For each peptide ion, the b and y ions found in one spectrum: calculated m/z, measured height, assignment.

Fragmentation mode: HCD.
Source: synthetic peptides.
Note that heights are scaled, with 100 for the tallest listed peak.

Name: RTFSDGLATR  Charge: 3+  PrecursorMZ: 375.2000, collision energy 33
175.1190 = 83 <y1+>
258.1561 = 13 <b2+>
276.1666 = 24 <y2+>
347.2037 = 100 <y3+>
405.2245 = 17 <b3+>
460.2878 = 9 <y4+>
475.2405 = 5 <b9++>
492.2565 = 13 <b4+>
517.3093 = 21 <y5+>
607.2834 = 40 <b5+>
632.3362 = 5 <y6+>
664.3049 = 41 <b6+>
777.3890 = 2 <b7+>

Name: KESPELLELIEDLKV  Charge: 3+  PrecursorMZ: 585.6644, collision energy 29
118.0863 = 11 <y1+>
246.1812 = 24 <y2+>
258.1448 = 2 <b2+>
286.1397 = 3 <b5++>
302.1711 = 1 <y5++>
342.6818 = 8 <b6++>
345.1768 = 5 <b3+>
358.7131 = 13 <y6++>
359.2653 = 16 <y3+>
399.2238 = 14 <b7++>
415.2551 = 7 <y7++>
442.2296 = 1 <b4+>
463.7451 = 22 <b8++>
474.2922 = 19 <y4+>
479.7764 = 1 <y8++>
520.2871 = 12 <b9++>
536.3184 = 2 <y9++>
571.2722 = 35 <b5+>
576.8292 = 5 <b10++>
603.3348 = 65 <y5+>
641.3505 = 1 <b11++>
684.3563 = 100 <b6+>
698.8640 = 2 <b12++>
705.9081 = 1 <y12++>
716.4189 = 59 <y6+>
797.4404 = 41 <b7+>
829.5029 = 38 <y7+>
926.4829 = 70 <b8+>
958.5455 = 33 <y8+>
1039.5670 = 29 <b9+>
1071.6296 = 4 <y9+>
1152.6511 = 3 <b10+>
1396.7206 = 2 <b12+>
1509.8047 = 1 <b13+>

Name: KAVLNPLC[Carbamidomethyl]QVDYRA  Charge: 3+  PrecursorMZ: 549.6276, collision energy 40
200.1394 = 5 <b2+>
246.1561 = 6 <y2+>
263.6710 = 3 <b5++>
299.2078 = 11 <b3+>
312.1974 = 5 <b6++>
409.2194 = 100 <y3+>
412.2918 = 14 <b4+>
524.2463 = 31 <y4+>
526.3348 = 64 <b5+>
623.3875 = 6 <b6+>
736.4716 = 9 <b7+>
751.3734 = 26 <y6+>
911.4040 = 44 <y7+>

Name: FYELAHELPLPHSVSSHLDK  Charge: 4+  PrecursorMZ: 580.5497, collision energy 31
147.1128 = 19 <y1+>
262.1397 = 13 <y2+>
300.1610 = 3 <y5++>
311.1390 = 20 <b2+>
375.2238 = 5 <y3+>
436.7273 = 2 <y8++>
440.1816 = 5 <b3+>
445.7058 = 8 <b7++>
505.2567 = 7 <y9++>
512.2827 = 3 <y4+>
545.2839 = 7 <b14+++>
550.7742 = 4 <b9++>
553.7831 = 53 <y10++>
565.9653 = 25 <y15+++>
589.6443 = 16 <y16+++>
599.3148 = 5 <y5+>
624.3028 = 3 <b5+>
627.3390 = 22 <y17+++>
658.8515 = 19 <y12++>
670.3532 = 100 <y18+++>
686.3468 = 12 <y6+>
724.3721 = 14 <b12++>
724.7076 = 66 <y19+++>
725.0286 = 99 <b19+++>
779.9149 = 10 <y14++>
785.4152 = 15 <y7+>
848.4443 = 13 <y15++>
872.4472 = 31 <y8+>
883.9628 = 5 <y16++>
890.4043 = 4 <b7+>
904.4543 = 11 <b16++>
1003.4883 = 4 <b8+>
1009.5061 = 8 <y9+>
1106.5588 = 10 <y10+>
1316.6957 = 4 <y12+>

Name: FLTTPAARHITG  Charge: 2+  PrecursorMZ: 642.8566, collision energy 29
261.1598 = 31 <b2+>
362.2074 = 13 <b3+>
411.7327 = 28 <y8++>
462.2565 = 9 <y9++>
512.7803 = 21 <y10++>
554.8167 = 7 <b10++>
654.3682 = 6 <y6+>
822.4581 = 100 <y8+>
923.5057 = 20 <y9+>
995.5421 = 7 <b9+>
1024.5535 = 46 <y10+>

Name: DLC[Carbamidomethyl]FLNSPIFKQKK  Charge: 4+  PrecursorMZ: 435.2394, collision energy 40
147.1128 = 100 <y1+>
229.1183 = 29 <b2+>
275.2078 = 21 <y2+>
339.7185 = 8 <y5++>
389.1489 = 52 <b3+>
396.2605 = 11 <y6++>
403.2664 = 14 <y3+>
444.7869 = 45 <y7++>
488.3029 = 11 <y8++>
531.3613 = 14 <y4+>
545.3244 = 7 <y9++>
678.4297 = 48 <y5+>
791.5138 = 17 <y6+>
888.5665 = 21 <y7+>

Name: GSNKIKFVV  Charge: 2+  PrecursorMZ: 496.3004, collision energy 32
118.0863 = 54 <y1+>
145.0608 = 31 <b2+>
217.1547 = 71 <y2+>
259.1037 = 9 <b3+>
314.6925 = 1 <b6++>
364.2231 = 23 <y3+>
367.2522 = 5 <y6++>
387.1987 = 38 <b4+>
388.2267 = 80 <b7++>
424.2737 = 93 <y7++>
437.7609 = 87 <b8++>
467.7896 = 11 <y8++>
492.3181 = 36 <y4+>
500.2827 = 100 <b5+>
605.4021 = 27 <y5+>
628.3777 = 36 <b6+>
733.4971 = 19 <y6+>
775.4461 = 69 <b7+>
847.5400 = 9 <y7+>
874.5145 = 21 <b8+>

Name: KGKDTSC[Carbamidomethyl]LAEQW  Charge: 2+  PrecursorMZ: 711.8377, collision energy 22
186.1237 = 1 <b2+>
205.0972 = 10 <y1+>
314.2187 = 2 <b3+>
333.1557 = 22 <y2+>
429.2456 = 5 <b4+>
462.1983 = 6 <y3+>
481.2422 = 2 <b9++>
530.2933 = 3 <b5+>
533.2354 = 5 <y4+>
545.7635 = 10 <b10++>
609.7928 = 100 <b11++>
617.3253 = 2 <b6+>
646.3195 = 2 <y5+>
647.7902 = 1 <y11++>
777.3560 = 4 <b7+>
806.3502 = 2 <y6+>
890.4400 = 13 <b8+>
893.3822 = 1 <y7+>
961.4772 = 19 <b9+>
994.4299 = 2 <y8+>
1090.5198 = 32 <b10+>
1218.5784 = 10 <b11+>
1237.5518 = 1 <y10+>
1294.5732 = 5 <y11+>

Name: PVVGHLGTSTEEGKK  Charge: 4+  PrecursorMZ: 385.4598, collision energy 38
147.1128 = 88 <y1+>
166.6183 = 11 <y3++>
197.1284 = 100 <b2+>
245.6423 = 43 <b5++>
275.2078 = 31 <y2+>
296.1969 = 18 <b3+>
302.1843 = 16 <b6++>
330.6950 = 59 <b7++>
332.2292 = 95 <y3+>
346.1847 = 5 <y6++>
353.2183 = 19 <b4+>
381.2189 = 17 <b8++>
448.2369 = 16 <y13+++>
461.2718 = 69 <y4+>
490.2773 = 92 <b5+>
525.2773 = 3 <y10++>
590.3144 = 59 <y5+>
603.3613 = 11 <b6+>
660.3828 = 8 <b7+>
691.3621 = 24 <y6+>
761.4304 = 8 <b8+>
778.3941 = 22 <y7+>
848.4625 = 4 <b9+>
936.4633 = 14 <y9+>
1049.5474 = 8 <y10+>

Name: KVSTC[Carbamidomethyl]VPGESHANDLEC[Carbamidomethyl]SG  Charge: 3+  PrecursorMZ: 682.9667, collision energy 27
163.0713 = 36 <y2+>
228.1707 = 1 <b2+>
323.1020 = 25 <y3+>
338.1783 = 2 <b6++>
452.1446 = 1 <y4+>
523.2527 = 1 <b10++>
576.2810 = 7 <b5+>
591.7822 = 2 <b11++>
627.3008 = 2 <b12++>
675.3494 = 20 <b6+>
684.3223 = 5 <b13++>
741.8357 = 58 <b14++>
798.3777 = 52 <b15++>
862.8990 = 100 <b16++>
942.9144 = 33 <b17++>
958.4662 = 3 <b9+>

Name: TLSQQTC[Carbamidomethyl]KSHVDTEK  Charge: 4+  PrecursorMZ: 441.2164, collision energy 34
147.1128 = 100 <y1+>
215.1390 = 45 <b2+>
276.1554 = 17 <y2+>
315.1663 = 5 <y8+++>
364.6823 = 12 <y6++>
377.2031 = 65 <y3+>
402.1924 = 7 <y10+++>
408.1983 = 13 <y7++>
472.2458 = 11 <y8++>
487.5648 = 6 <y12+++>
492.2300 = 72 <y4+>
516.5754 = 23 <y13+++>
552.2611 = 41 <y9++>
591.2985 = 55 <y5+>
602.7850 = 62 <y10++>
666.8143 = 34 <y11++>
728.3574 = 35 <y6+>
774.3596 = 12 <y13++>
815.3893 = 56 <y7+>
943.4843 = 20 <y8+>
1103.5150 = 12 <y9+>
1204.5626 = 7 <y10+>

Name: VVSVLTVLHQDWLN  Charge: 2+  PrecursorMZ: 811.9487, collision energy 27
133.0608 = 81 <y1+>
199.1441 = 95 <b2+>
246.1448 = 100 <y2+>
286.1761 = 49 <b3+>
385.2445 = 32 <b4+>
432.2242 = 14 <y3+>
498.3286 = 25 <b5+>
596.3402 = 26 <b11++>
599.3763 = 12 <b6+>
689.3799 = 49 <b12++>
698.4447 = 8 <b7+>
745.9219 = 19 <b13++>
811.5287 = 4 <b8+>
812.3686 = 43 <y6+>
925.4526 = 47 <y7+>
948.5877 = 14 <b9+>
1024.5210 = 27 <y8+>
1076.6462 = 13 <b10+>
1125.5687 = 85 <y9+>
1191.6732 = 100 <b11+>
1238.6528 = 56 <y10+>
1337.7212 = 11 <y11+>
1377.7526 = 100 <b12+>
1424.7533 = 53 <y12+>
1490.8365 = 27 <b13+>